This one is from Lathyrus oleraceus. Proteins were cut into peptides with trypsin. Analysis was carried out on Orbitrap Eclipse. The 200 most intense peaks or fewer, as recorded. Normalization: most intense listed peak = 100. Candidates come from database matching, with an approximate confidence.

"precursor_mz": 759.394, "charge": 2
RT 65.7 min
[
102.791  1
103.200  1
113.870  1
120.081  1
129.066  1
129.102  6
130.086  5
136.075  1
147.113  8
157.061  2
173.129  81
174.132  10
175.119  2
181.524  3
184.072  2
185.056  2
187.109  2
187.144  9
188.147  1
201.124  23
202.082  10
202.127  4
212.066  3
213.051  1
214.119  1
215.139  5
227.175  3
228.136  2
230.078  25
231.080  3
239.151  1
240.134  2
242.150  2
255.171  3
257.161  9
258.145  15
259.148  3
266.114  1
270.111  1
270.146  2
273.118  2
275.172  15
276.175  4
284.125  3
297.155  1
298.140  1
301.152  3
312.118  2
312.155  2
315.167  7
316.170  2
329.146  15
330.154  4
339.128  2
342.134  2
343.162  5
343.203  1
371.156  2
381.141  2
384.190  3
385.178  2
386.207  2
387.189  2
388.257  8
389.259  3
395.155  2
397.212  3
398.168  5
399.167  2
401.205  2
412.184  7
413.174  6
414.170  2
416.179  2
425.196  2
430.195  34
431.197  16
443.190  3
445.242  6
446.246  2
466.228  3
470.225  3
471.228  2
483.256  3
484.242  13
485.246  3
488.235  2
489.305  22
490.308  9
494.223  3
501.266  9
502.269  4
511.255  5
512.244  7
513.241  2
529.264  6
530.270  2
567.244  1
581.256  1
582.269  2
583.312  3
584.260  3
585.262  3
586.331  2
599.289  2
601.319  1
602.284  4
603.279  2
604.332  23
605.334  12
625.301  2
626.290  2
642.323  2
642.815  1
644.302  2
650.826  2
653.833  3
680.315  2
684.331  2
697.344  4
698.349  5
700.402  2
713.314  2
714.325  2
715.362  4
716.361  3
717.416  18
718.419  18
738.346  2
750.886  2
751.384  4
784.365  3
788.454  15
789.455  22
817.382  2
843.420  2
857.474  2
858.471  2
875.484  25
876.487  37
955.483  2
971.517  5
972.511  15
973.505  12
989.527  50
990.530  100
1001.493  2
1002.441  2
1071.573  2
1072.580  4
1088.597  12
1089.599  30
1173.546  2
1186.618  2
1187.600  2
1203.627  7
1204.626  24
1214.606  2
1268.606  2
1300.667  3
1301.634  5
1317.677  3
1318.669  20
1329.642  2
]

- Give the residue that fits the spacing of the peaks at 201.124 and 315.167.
  The residue matching the gap of 114.043 is asparagine (N), residue mass 114.043.

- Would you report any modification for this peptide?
  None to report.

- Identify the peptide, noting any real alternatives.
  SLNDVNSALDTIQK
Confidence in the match: confident, 99%

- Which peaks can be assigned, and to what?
  129.102 -> y(1)-H2O+, 130.086 -> y(1)-NH3+, 147.113 -> y(1)+, 173.129 -> a(2)+, 174.132 -> a(2)+ isotope, 184.072 -> NS-H2O internal, 187.144 -> TI-CO internal, 188.147 -> TI-CO internal isotope, 201.124 -> b(2)+, 202.082 -> NS internal, 202.127 -> b(2)+ isotope, 214.119 -> VN internal, 215.139 -> TI internal, 228.136 -> LN internal, 230.078 -> ND internal, 231.080 -> ND internal isotope, 242.150 -> IQ internal, 257.161 -> y(2)-H2O+, 258.145 -> y(2)-NH3+, 259.148 -> y(2)-NH3+ isotope, 273.118 -> NSA internal, 275.172 -> y(2)+, 276.175 -> y(2)+ isotope, 297.155 -> b(3)-H2O+, 298.140 -> b(3)-NH3+, 301.152 -> VNS internal, 315.167 -> b(3)+, 316.170 -> b(3)+ isotope, 329.146 -> NDV internal, 343.162 -> LND internal, 386.207 -> NSAL internal, 387.189 -> SALD internal, 388.257 -> y(3)+, 389.259 -> y(3)+ isotope, 401.205 -> ALDT internal, 412.184 -> b(4)-H2O+, 416.179 -> DVNS internal, 430.195 -> b(4)+, 431.197 -> b(4)+ isotope, 443.190 -> NDVN internal, 489.305 -> y(4)+, 490.308 -> y(4)+ isotope, 501.266 -> a(5)+, 502.269 -> a(5)+ isotope, 511.255 -> b(5)-H2O+, 529.264 -> b(5)+, 530.270 -> b(5)+ isotope, 604.332 -> y(5)+, 605.334 -> y(5)+ isotope, 625.301 -> b(6)-H2O+, 650.826 -> y(12)-NH3++, 713.314 -> b(7)-NH3+, 717.416 -> y(6)+, 750.886 -> prec-NH3++, 788.454 -> y(7)+, 857.474 -> y(8)-H2O+, 875.484 -> y(8)+, 971.517 -> y(9)-H2O+, 972.511 -> y(9)-NH3+, 989.527 -> y(9)+, 1071.573 -> y(10)-NH3+, 1088.597 -> y(10)+, 1203.627 -> y(11)+, 1317.677 -> y(12)+

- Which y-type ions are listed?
  y1, y2, y3, y4, y5, y6, y7, y8, y9, y10, y11 and y12.